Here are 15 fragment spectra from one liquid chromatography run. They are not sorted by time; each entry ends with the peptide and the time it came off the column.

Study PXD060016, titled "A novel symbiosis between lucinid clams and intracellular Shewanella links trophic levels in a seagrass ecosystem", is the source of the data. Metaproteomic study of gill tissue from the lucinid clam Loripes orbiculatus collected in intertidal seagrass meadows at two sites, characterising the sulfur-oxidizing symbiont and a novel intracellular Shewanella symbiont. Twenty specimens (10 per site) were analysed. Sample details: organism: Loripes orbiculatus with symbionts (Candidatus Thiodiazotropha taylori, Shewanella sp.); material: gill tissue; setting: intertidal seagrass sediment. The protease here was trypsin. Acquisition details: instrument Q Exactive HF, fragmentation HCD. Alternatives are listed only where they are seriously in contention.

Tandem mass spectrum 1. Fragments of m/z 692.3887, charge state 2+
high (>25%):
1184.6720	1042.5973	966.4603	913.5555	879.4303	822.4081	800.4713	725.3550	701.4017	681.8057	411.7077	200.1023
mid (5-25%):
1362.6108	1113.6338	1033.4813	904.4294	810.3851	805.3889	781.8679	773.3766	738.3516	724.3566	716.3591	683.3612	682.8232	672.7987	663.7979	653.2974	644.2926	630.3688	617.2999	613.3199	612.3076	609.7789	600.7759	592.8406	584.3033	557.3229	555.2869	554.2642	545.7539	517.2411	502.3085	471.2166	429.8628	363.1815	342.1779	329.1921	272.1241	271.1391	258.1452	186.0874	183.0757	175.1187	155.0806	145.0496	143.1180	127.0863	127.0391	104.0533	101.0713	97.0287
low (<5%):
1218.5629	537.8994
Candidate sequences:
- AQAAEIVAQAQKR	confident
Peak identities: {"y1": 175.12, "y4": 502.31, "y5": 630.37, "y6": 701.40, "y7": 800.47, "y8": 913.56, "y9": 1042.60, "y10": 1113.63, "y10²⁺": 557.32, "y11": 1184.67, "y11²⁺": 592.84, "b2": 200.10, "b3": 271.14, "b4": 342.18, "b5": 471.22, "b6": 584.30, "b2-NH3": 183.08, "AAE internal": 272.12, "imm Q": 101.07}
Retention time: 46.4 min

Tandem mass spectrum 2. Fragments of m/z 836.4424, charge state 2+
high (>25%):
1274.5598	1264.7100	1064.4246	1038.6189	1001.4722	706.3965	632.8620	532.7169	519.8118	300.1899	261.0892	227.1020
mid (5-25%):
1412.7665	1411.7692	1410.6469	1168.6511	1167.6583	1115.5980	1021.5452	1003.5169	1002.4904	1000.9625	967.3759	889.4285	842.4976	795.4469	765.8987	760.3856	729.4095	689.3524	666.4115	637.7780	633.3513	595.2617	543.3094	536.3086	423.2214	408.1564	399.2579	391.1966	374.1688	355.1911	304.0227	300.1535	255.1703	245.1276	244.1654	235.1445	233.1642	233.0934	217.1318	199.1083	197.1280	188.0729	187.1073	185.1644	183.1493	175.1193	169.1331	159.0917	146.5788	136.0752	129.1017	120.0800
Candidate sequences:
- MEFPEPVISVAVEPK	fairly confident
Peak identities: {"y2": 244.17, "y5": 543.31, "y7": 729.41, "y8": 842.50, "y10": 1038.62, "y10²⁺": 519.81, "y11": 1167.66, "y12": 1264.71, "y12²⁺": 632.86, "y13": 1411.77, "y13²⁺": 706.40, "b2": 261.09, "b3": 408.16, "y1-H2O": 129.10, "y3-H2O": 355.19, "a2": 233.09, "PV-CO internal": 169.13, "SV internal": 187.11, "PV internal": 197.13, "PE-CO internal": 199.11, "FP-CO internal": 217.13, "PE internal": 227.10, "FP internal": 245.13, "AVE internal": 300.15, "VIS internal": 300.19, "EFP internal": 374.17, "VISV internal": 399.26, "PEPV internal": 423.22, "PEPVI internal": 536.31, "imm F": 120.08, "y13 iso1": 1412.77}
Retention time: 104.0 min

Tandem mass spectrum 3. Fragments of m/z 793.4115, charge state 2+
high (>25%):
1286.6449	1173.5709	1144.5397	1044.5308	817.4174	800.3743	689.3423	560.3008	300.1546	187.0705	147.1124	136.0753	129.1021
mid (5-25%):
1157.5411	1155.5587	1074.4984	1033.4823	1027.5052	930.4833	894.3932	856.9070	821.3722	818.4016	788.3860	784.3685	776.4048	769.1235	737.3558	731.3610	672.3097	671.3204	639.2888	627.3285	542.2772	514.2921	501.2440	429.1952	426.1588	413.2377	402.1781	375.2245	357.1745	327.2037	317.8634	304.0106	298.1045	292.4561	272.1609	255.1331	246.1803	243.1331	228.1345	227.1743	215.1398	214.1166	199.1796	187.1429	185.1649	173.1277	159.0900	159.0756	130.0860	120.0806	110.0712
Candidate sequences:
- DALLENLQEGQEVK	confident
Peak identities: {"y1": 147.11, "y2": 246.18, "y3": 375.22, "y5": 560.30, "y6": 689.34, "y8": 930.48, "y9": 1044.53, "y10": 1173.57, "y11": 1286.64, "b2": 187.07, "b3": 300.15, "b4": 413.24, "b5": 542.28, "y1-H2O": 129.10, "y1-NH3": 130.09, "y6-NH3": 672.31, "y7-NH3": 800.37, "y9-NH3": 1027.51, "y10-H2O": 1155.56, "b6-NH3": 639.29, "a2": 159.08, "a3": 272.16, "LL-CO internal": 199.18, "LE-CO internal": 215.14, "LL internal": 227.17, "NL internal": 228.13, "LE internal": 243.13, "LEN internal": 357.17}
Retention time: 79.3 min

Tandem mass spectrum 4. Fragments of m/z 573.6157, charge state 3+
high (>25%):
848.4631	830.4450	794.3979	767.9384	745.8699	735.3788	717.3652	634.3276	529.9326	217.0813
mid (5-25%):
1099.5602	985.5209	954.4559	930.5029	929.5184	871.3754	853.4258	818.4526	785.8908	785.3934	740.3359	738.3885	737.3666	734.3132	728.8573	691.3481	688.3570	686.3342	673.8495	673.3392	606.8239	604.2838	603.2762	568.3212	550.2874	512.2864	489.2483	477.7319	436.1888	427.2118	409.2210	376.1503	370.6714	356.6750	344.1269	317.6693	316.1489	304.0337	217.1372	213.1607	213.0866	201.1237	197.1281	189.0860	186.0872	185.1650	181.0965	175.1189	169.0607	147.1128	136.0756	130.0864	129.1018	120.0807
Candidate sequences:
- MPDYINHITPQFSR	confident
Peak identities: {"y1": 175.12, "y3": 409.22, "y5": 634.33, "y5²⁺": 317.67, "y6": 735.38, "y7": 848.46, "y8": 985.52, "y9": 1099.56, "y9²⁺": 550.29, "y10²⁺": 606.82, "y11²⁺": 688.36, "y12²⁺": 745.87, "y13²⁺": 794.40, "y13³⁺": 529.93, "b3": 344.13, "b6": 734.31, "b7": 871.38, "b7²⁺": 436.19, "y6-H2O": 717.37, "y7-H2O": 830.45, "y12-NH3²⁺": 737.37, "y13-H2O²⁺": 785.39, "y13-NH3²⁺": 785.89, "PD internal": 213.09, "PDY internal": 376.15, "PDYIN internal": 603.28, "PDYINH internal": 740.34, "imm F": 120.08, "imm Y": 136.08}
Retention time: 80.1 min

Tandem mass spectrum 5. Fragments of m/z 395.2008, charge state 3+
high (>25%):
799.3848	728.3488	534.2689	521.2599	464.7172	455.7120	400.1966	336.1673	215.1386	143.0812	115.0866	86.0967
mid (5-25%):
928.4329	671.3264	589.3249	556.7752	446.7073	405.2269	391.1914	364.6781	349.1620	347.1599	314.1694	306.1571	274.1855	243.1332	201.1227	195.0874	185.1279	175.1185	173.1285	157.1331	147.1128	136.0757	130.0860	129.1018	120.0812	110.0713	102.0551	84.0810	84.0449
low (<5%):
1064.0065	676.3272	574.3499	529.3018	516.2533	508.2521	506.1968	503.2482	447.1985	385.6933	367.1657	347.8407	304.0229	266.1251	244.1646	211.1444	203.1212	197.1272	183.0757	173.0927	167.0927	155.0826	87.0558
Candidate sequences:
- AALEAGHEVMR	confident
Peak identities: {"y1": 175.12, "y2": 306.16, "y3": 405.23, "y4": 534.27, "y5": 671.33, "y5²⁺": 336.17, "y6": 728.35, "y6²⁺": 364.68, "y7": 799.38, "y7²⁺": 400.20, "y8": 928.43, "y8²⁺": 464.72, "y9²⁺": 521.26, "y9³⁺": 347.84, "y10²⁺": 556.78, "b2": 143.08, "y4-H2O": 516.25, "y7-H2O²⁺": 391.19, "y8-H2O²⁺": 455.71, "a2": 115.09, "AL-CO internal": 157.13, "GH-CO internal": 167.09, "AL internal": 185.13, "GH internal": 195.09, "LE-CO internal": 215.14, "LE internal": 243.13, "AGH internal": 266.13, "ALE internal": 314.17, "imm E-H2O": 84.04, "imm L/I": 86.10, "imm E": 102.06, "imm H": 110.07}
Retention time: 44.9 min

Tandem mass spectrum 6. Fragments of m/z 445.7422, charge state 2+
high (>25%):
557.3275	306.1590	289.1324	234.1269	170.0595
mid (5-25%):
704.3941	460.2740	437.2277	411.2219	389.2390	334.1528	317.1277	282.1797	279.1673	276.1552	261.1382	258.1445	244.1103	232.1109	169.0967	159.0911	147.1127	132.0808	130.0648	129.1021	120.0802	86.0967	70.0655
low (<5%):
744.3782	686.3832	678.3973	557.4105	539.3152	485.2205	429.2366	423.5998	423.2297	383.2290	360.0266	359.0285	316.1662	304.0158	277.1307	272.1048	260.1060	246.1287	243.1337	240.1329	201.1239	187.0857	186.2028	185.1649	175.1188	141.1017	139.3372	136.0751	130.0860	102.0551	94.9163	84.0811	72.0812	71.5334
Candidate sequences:
- WFPALEK	confident
Peak identities: {"y1": 147.11, "y2": 276.16, "y3": 389.24, "y4": 460.27, "y5": 557.33, "y5²⁺": 279.17, "y6": 704.39, "b2": 334.15, "b6": 744.38, "y1-H2O": 129.10, "y1-NH3": 130.09, "y2-H2O": 258.14, "y5-H2O": 539.32, "y6-H2O": 686.38, "a2": 306.16, "parent-NH3²⁺": 437.23, "PA-CO internal": 141.10, "PA internal": 169.10, "LE internal": 243.13, "PAL internal": 282.18, "FPA internal": 316.17, "PALE internal": 411.22, "imm P": 70.07, "imm K-NH3": 84.08, "imm L/I": 86.10, "imm E": 102.06, "imm F": 120.08, "imm W": 159.09}
Retention time: 79.9 min

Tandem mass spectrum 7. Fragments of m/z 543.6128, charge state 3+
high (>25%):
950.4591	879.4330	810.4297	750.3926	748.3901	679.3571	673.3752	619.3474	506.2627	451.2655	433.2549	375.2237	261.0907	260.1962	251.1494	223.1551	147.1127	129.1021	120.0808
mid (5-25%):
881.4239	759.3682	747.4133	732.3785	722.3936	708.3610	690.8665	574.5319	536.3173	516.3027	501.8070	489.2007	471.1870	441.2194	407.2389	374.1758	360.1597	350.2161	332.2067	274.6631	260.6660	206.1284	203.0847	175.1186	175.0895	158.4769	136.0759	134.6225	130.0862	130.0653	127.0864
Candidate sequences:
- HLVTPMAMELMDLK	confident
Peak identities: {"y1": 147.11, "y2": 260.20, "y3": 375.22, "y4": 506.26, "y5": 619.35, "y6": 748.39, "y7": 879.43, "y8": 950.46, "b2": 251.15, "b3": 350.22, "b4": 451.27, "b5²⁺": 274.66, "b6": 679.36, "b7": 750.39, "b8": 881.42, "b8²⁺": 441.22, "y1-H2O": 129.10, "y1-NH3": 130.09, "b3-H2O": 332.21, "b4-H2O": 433.25, "b7-H2O": 732.38, "a2": 223.16, "MA-CO internal": 175.09, "MA internal": 203.08, "ME internal": 261.09, "LMD internal": 360.16, "MEL internal": 374.18, "ELMD internal": 489.20}
Probably co-isolated: HLASEAVIHHTLFR (3+), giving y1 175.12, y4 536.32, y5 673.38, b7 708.36, y6 810.43
Retention time: 126.2 min

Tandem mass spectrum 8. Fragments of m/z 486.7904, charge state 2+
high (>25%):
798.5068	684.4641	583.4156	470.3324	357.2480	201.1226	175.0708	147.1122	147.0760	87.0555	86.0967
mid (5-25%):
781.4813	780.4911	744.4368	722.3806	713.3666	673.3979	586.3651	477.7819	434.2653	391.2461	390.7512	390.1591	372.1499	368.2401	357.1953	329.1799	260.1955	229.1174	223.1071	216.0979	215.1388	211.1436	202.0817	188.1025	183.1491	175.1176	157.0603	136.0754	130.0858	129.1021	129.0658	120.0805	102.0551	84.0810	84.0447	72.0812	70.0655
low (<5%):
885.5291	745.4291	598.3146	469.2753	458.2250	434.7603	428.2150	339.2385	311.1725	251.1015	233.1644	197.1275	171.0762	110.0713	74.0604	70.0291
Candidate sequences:
- SSNTILPIK	confident
Peak identities: {"y1": 147.11, "y2": 260.20, "y3": 357.25, "y4": 470.33, "y5": 583.42, "y6": 684.46, "y7": 798.51, "y8": 885.53, "b2": 175.07, "b4": 390.16, "y1-H2O": 129.10, "y1-NH3": 130.09, "y3-H2O": 339.24, "y7-H2O": 780.49, "y7-NH3": 781.48, "y7-H2O²⁺": 390.75, "y7-NH3²⁺": 391.25, "y8-H2O²⁺": 434.27, "y8-NH3²⁺": 434.76, "b2-H2O": 157.06, "b4-H2O": 372.15, "b6-H2O": 598.31, "a2": 147.08, "parent-H2O²⁺": 477.78, "LP-CO internal": 183.15, "NT-CO internal": 188.10, "TI-H2O internal": 197.13, "SN internal": 202.08, "LP internal": 211.14, "TI internal": 215.14, "NT internal": 216.10, "NTI-H2O internal": 311.17, "NTI internal": 329.18, "imm P": 70.07, "imm T": 74.06, "imm K-NH3": 84.08, "imm L/I": 86.10, "imm N": 87.06}
Retention time: 67.1 min

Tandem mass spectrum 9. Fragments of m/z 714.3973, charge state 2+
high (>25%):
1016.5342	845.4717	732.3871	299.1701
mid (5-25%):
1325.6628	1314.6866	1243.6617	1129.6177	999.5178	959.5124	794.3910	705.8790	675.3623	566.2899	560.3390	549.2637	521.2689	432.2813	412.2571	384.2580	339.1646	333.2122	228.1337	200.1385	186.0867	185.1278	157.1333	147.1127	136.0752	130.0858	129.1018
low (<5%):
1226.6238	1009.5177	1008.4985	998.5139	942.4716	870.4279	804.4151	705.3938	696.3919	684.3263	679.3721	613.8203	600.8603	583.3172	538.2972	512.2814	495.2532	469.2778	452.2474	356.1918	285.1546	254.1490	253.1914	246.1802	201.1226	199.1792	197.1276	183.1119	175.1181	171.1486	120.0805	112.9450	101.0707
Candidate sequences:
- IANLGNLGDQVSVK	confident
Peak identities: {"y1": 147.11, "y2": 246.18, "y3": 333.21, "y4": 432.28, "y5": 560.34, "y6": 675.36, "y7": 732.39, "y8": 845.47, "y9": 959.51, "y10": 1016.53, "y11": 1129.62, "y12": 1243.66, "y13": 1314.69, "b2": 185.13, "b3": 299.17, "b4": 412.26, "b5": 469.28, "b6": 583.32, "y1-H2O": 129.10, "y1-NH3": 130.09, "y12-NH3": 1226.62, "y12-NH3²⁺": 613.82, "b5-NH3": 452.25, "b6-NH3": 566.29, "b7-NH3": 679.37, "a2": 157.13, "a4": 384.26, "parent-H2O²⁺": 705.39, "parent-NH3²⁺": 705.88, "AN internal": 186.09, "NL-CO internal": 200.14, "NL internal": 228.13, "NLG internal": 285.15, "ANLG internal": 356.19, "imm Q": 101.07}
Retention time: 75.0 min

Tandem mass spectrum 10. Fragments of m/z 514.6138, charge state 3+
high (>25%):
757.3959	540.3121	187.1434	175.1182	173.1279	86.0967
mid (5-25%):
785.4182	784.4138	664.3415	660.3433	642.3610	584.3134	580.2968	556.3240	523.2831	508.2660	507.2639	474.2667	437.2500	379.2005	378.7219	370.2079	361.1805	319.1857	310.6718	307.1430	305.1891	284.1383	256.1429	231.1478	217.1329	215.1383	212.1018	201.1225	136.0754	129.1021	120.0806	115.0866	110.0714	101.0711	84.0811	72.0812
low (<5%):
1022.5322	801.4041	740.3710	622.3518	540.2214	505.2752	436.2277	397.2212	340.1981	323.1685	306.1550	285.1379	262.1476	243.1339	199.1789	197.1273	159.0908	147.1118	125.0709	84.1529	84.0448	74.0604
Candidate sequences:
- TIPAHFIQEVVC[+57.0215]K	fairly confident
Peak identities: {"y1": 147.11, "y1²⁺": 74.06, "y2": 307.14, "y4": 505.28, "y8": 1022.53, "y9²⁺": 580.30, "y11²⁺": 664.34, "b2": 215.14, "y1-H2O": 129.10, "b2-H2O": 197.13, "a2": 187.14, "PAH internal": 306.16, "imm V": 72.08, "imm E-H2O": 84.04, "imm K-NH3": 84.08, "imm L/I": 86.10, "imm Q": 101.07, "imm H": 110.07, "imm F": 120.08}
Retention time: 83.6 min

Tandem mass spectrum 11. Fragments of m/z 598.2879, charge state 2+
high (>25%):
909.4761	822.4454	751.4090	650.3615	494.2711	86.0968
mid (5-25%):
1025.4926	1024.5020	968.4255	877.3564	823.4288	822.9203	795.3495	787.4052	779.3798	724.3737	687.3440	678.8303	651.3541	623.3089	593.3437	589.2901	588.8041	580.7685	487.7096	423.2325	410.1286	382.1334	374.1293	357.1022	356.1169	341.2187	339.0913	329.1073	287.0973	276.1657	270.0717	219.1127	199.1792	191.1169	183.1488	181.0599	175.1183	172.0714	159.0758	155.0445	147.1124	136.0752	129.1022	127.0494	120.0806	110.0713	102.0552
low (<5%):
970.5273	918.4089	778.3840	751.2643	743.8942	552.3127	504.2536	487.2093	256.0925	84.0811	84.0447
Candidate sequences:
- GNDSATGVAFTR	confident
Peak identities: {"y1": 175.12, "y2": 276.17, "y3": 423.23, "y4": 494.27, "y5": 593.34, "y6": 650.36, "y7": 751.41, "y8": 822.45, "y9": 909.48, "y10": 1024.50, "b2": 172.07, "b3": 287.10, "b4": 374.13, "b2-NH3": 155.04, "b3-NH3": 270.07, "b4-H2O": 356.12, "b4-NH3": 357.10, "SA internal": 159.08, "AF-CO internal": 191.12, "AF internal": 219.11, "imm F": 120.08}
Retention time: 51.9 min

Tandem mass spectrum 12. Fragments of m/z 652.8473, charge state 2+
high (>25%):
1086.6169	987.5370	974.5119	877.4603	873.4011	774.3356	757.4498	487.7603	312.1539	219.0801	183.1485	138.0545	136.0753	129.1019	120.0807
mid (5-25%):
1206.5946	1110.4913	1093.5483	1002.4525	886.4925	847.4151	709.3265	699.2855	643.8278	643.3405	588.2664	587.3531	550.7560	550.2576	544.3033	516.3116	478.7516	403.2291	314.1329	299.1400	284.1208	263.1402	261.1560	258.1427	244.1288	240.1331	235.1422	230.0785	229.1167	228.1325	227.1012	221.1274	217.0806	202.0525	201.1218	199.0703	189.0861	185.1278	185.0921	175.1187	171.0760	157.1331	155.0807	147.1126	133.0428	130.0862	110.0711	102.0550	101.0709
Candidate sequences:
- AM[+15.9949]VTEGLAIAAGGK	confident
Peak identities: {"y1": 147.11, "y3": 261.16, "y5": 403.23, "y6": 516.31, "y7": 587.35, "y9": 757.45, "y10": 886.49, "y11": 987.54, "y12": 1086.62, "b2": 219.08, "y1-H2O": 129.10, "y1-NH3": 130.09, "y3-NH3": 244.13, "b2-CH4SO": 155.08, "imm E": 102.06}
Retention time: 69.0 min

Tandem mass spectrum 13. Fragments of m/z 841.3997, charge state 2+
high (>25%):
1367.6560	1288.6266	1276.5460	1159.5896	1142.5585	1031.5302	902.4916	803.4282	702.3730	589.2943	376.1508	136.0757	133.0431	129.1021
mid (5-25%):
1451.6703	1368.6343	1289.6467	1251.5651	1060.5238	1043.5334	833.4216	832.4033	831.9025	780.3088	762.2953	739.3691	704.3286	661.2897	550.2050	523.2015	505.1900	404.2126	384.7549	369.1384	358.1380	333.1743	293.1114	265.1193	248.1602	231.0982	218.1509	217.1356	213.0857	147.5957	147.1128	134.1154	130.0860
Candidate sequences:
- ETYEQEVTLNAADAK	confident
Peak identities: {"y1": 147.11, "y2": 218.15, "y3": 333.17, "y4": 404.21, "y6": 589.29, "y7": 702.37, "y8": 803.43, "y9": 902.49, "y10": 1031.53, "y11": 1159.59, "y12": 1288.63, "b2": 231.10, "b4": 523.20, "b6": 780.31, "y1-H2O": 129.10, "y1-NH3": 130.09, "y11-NH3": 1142.56, "b2-H2O": 213.09, "b3-H2O": 376.15, "b4-H2O": 505.19, "b6-H2O": 762.30, "parent-H2O²⁺": 832.40, "TY internal": 265.12, "YE internal": 293.11, "imm Y": 136.08}
Retention time: 64.2 min

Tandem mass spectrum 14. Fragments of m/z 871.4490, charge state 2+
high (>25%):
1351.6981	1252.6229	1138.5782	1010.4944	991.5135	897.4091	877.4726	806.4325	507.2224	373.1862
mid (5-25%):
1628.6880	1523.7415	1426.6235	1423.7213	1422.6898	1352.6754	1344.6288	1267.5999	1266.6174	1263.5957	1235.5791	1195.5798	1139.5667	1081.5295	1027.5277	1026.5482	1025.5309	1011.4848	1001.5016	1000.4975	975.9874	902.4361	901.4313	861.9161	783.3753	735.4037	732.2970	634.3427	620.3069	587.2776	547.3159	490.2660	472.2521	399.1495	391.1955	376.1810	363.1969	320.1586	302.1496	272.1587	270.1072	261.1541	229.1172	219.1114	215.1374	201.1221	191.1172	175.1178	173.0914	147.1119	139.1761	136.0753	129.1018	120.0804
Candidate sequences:
- AFTAVNFNAATSALTSR	confident
Peak identities: {"y1": 175.12, "y3": 363.20, "y5": 547.32, "y6": 634.34, "y7": 735.40, "y8": 806.43, "y9": 877.47, "y10": 991.51, "y11": 1138.58, "y12": 1252.62, "y13": 1351.70, "b2": 219.11, "b3": 320.16, "b4": 391.20, "b5": 490.27, "b12": 1195.58, "b13": 1266.62, "b3-H2O": 302.15, "b4-H2O": 373.19, "b5-H2O": 472.25, "b6-NH3": 587.28, "a2": 191.12, "TA internal": 173.09, "LT internal": 215.14, "TAV internal": 272.16, "imm F": 120.08}
Retention time: 92.9 min

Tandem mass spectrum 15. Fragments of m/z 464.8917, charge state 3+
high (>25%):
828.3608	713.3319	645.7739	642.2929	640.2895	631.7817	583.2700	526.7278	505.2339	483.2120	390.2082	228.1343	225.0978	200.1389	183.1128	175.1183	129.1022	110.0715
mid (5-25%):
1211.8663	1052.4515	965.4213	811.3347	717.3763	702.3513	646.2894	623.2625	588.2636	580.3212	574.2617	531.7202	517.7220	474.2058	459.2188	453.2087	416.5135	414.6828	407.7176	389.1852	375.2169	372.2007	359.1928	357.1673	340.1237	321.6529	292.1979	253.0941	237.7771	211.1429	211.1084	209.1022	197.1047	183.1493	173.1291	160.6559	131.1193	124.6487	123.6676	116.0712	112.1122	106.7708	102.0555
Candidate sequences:
- LNLSHDAHDSQR	confident
Peak identities: {"y1": 175.12, "y3": 390.21, "y4": 505.23, "y5": 642.29, "y5²⁺": 321.65, "y6": 713.33, "y6²⁺": 357.17, "y7": 828.36, "y7²⁺": 414.68, "y8": 965.42, "y8²⁺": 483.21, "y9": 1052.45, "y9²⁺": 526.73, "y10²⁺": 583.27, "y10³⁺": 389.19, "y11²⁺": 640.29, "b2": 228.13, "y3-H2O": 372.20, "y7-NH3": 811.33, "y8-H2O²⁺": 474.21, "y9-H2O²⁺": 517.72, "y10-H2O²⁺": 574.26, "y11-NH3²⁺": 631.78, "b2-NH3": 211.11, "a2": 200.14, "parent-NH3³⁺": 459.22, "SH-CO internal": 197.10, "AH internal": 209.10, "SH internal": 225.10, "HD internal": 253.09, "SHD internal": 340.12, "LSHD internal": 453.21, "imm H": 110.07}
Retention time: 35.9 min